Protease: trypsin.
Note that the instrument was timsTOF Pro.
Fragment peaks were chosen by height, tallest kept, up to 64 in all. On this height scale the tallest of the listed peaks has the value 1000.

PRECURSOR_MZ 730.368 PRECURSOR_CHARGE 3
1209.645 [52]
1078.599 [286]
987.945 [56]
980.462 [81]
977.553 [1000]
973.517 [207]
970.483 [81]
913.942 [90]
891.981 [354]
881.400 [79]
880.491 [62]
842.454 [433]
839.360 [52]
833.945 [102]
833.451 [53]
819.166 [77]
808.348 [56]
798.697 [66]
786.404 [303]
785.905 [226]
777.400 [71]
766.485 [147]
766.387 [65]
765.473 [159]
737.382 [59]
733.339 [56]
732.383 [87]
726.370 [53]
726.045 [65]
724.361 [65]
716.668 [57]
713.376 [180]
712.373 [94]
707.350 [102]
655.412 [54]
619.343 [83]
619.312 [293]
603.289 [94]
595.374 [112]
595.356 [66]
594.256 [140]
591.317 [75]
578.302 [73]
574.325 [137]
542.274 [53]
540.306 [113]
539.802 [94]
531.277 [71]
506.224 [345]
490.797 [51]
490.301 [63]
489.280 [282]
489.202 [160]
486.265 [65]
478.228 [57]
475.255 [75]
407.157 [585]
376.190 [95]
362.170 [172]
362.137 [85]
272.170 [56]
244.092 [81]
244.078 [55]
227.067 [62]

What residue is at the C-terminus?
R, arginine.

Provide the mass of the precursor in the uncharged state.
The neutral mass is 2188.082 Da, from (m/z − 1.00728) × 3.

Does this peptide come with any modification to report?
The answer is no.

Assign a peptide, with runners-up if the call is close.
DQYVIFDVMTPDGLGIHLR (90%)

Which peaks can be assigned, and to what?
y(5)+ 595.374, y(7)+ 765.473, y(8)+ 880.491, y(9)+ 977.553, y(9)++ 489.280, y(10)+ 1078.599, y(10)++ 539.802, y(11)+ 1209.645, y(13)++ 712.373, y(14)++ 785.905, y(15)++ 842.454, y(16)++ 891.981, y(17)++ 973.517, b(2)+ 244.092, b(3)+ 407.157, b(4)+ 506.224, b(5)+ 619.312, b(6)+ 766.387, b(7)+ 881.400, b(8)+ 980.462, y(14)-NH3++ 777.400, y(15)-H2O++ 833.451, y(15)-NH3++ 833.945, b(2)-NH3+ 227.067, b(4)-NH3+ 489.202, a(4)+ 478.228, a(5)+ 591.317, precursor-H2O+++ 724.361, internal FDV 362.170, internal VIFD 475.255, y(10)++ isotope 540.306, y(14)++ isotope 786.404

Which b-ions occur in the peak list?
b2, b3, b4, b5, b6, b7 and b8.

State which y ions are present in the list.
y5, y7, y8, y9, y10, y11, y13, y14, y15, y16 and y17.